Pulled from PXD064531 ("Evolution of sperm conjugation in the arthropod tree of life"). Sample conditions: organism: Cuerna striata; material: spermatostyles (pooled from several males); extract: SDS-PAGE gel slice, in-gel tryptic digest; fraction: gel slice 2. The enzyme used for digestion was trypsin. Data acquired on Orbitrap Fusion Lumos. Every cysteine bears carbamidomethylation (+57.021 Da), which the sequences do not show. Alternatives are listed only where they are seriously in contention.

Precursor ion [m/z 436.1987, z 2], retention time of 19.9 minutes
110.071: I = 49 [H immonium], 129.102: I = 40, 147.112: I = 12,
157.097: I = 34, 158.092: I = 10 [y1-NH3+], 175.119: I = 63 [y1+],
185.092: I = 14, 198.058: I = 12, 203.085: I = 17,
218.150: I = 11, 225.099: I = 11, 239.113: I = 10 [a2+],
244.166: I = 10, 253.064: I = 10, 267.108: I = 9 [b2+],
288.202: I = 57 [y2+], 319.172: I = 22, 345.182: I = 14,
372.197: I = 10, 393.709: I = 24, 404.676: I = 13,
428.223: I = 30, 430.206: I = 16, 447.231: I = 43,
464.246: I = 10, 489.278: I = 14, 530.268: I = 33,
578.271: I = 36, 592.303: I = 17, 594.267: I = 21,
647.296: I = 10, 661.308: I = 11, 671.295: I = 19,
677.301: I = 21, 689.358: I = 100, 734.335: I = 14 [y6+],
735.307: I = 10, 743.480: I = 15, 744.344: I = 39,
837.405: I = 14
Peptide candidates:
* HEDSDIR, probability 95%
PTMs: none
Elemental formula: C34H54N12O15
Precursor error: -0.4 ppm
Explained intensity: 23%
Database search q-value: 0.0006